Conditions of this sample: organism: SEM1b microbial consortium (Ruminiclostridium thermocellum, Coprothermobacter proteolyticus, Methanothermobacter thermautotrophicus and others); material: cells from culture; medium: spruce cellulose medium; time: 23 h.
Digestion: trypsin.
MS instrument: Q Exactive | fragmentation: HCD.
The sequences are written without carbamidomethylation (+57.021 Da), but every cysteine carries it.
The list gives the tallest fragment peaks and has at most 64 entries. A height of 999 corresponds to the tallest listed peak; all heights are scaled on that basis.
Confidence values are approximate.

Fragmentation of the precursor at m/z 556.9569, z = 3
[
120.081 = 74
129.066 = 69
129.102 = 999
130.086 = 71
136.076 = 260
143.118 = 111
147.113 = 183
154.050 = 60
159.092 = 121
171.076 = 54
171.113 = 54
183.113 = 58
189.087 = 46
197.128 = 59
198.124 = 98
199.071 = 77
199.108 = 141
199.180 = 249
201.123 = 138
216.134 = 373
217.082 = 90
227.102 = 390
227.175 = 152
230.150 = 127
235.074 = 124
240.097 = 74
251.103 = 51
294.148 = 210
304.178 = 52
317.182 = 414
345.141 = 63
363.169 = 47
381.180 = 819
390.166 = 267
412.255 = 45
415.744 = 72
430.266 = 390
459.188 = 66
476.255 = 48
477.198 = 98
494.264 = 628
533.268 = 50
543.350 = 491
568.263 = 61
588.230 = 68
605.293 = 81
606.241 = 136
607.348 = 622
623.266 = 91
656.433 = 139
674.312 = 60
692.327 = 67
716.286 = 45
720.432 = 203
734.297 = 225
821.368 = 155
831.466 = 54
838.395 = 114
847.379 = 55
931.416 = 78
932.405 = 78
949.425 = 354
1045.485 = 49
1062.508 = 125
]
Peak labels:
129.10,y_1-H2O+
381.18,y_3+
494.26,y_4+
607.35,y_5+
543.35,y_5-CH4SO+
317.18,y_3-CH4SO+
430.27,y_4-CH4SO+
227.10,internal PE
216.13,b_2+
949.43,b_8+
390.17,internal PEY
136.08,imm. Y
199.18,internal IL-CO
734.30,internal PEYSEQ
294.15,y_2+
720.43,y_6+
147.11,y_1+
821.37,b_7+
227.18,internal IL
199.11,b_2-NH3+
656.43,y_6-CH4SO+
201.12,internal IS
606.24,internal PEYSE
230.15,y_2-CH4SO+
1062.51,b_9+
235.07,internal SM(ox)
198.12,b_2-H2O+
477.20,internal PEYS
217.08,internal SE
605.29,b_5+
932.41,b_8-NH3+
931.42,b_8-H2O+
199.07,internal SE-H2O
415.74,y_7-H2O++
130.09,y_1-NH3+
692.33,b_6+
345.14,internal SEQ
674.31,b_6-H2O+
183.11,internal IS-H2O
831.47,y_7-NH3+
304.18,y_5++
251.10,internal YS
1045.49,b_9-NH3+
476.26,y_4-H2O+
363.17,y_3-H2O+
189.09,internal SE-CO
Putative IDs: {"SKPEYSEQILISM(ox)K": "99%"}
Modifications: oxidation on M13
Chemical formula: C73H121N17O25S
Calculated monoisotopic mass: 1667.8440 Da
Error: +2.9 ppm
Explained intensity: 88%
Protein: Glutamate--tRNA ligase (gltX, B5Y7R0)
Neutral mass: 1667.849 Da